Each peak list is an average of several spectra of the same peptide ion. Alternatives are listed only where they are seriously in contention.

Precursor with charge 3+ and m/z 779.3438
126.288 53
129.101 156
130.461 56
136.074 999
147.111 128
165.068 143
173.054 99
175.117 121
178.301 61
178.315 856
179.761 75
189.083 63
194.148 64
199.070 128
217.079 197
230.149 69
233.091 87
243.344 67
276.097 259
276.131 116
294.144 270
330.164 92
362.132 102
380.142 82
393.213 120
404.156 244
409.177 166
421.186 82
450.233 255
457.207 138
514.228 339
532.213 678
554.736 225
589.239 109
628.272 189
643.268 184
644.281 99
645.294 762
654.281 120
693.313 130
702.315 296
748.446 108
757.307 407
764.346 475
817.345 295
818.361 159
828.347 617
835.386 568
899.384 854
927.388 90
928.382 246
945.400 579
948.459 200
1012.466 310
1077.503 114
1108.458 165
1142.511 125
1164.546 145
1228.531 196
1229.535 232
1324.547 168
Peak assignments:
y1 147.111
y2 294.144
y3 457.207
y4 514.228
y5 643.268
y6 757.307
y7 828.347
y8 899.384
y9 1012.466
y11 1228.531
b2 276.097
b3 404.156
b4 532.213
b5 645.294
b6 702.315
b7 817.345
b8 945.400
b9 1108.458
y1-H2O 129.101
y2-CH4SO 230.149
y2-H2O 276.131
y3-CH4SO 393.213
y4-CH4SO 450.233
y6-CH4SO 693.313
y7-CH4SO 764.346
y8-CH4SO 835.386
y9-CH4SO 948.459
y10-CH4SO 1077.503
y11-CH4SO 1164.546
b5-NH3 628.272
b8-H2O 927.388
b8-NH3 928.382
int. GD 173.054
int. SE-CO 189.083
int. SE-H2O 199.070
int. SE 217.079
int. SEL 330.164
int. YSE-H2O 362.132
int. YSE 380.142
imm Y 136.074
y5 13C 644.281
b7 13C 818.361
y11 13C 1229.535
Possible peptides:
1. M[Oxidation]QQQLGDQYSELAANEGYM[Oxidation]K: 99%
Modified residues: oxidation on M1 and oxidation on M19; Intensity explained: 82%; Backbone bonds with an ion: 17 of 19; From protein: Periplasmic chaperone PpiD (ppiD, P0ADY1); Protein positions: 66-85; Order not shown by the fragments: M1-Q2, S10-E11

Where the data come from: Species of origin: Escherichia coli. Fragmentation = HCD.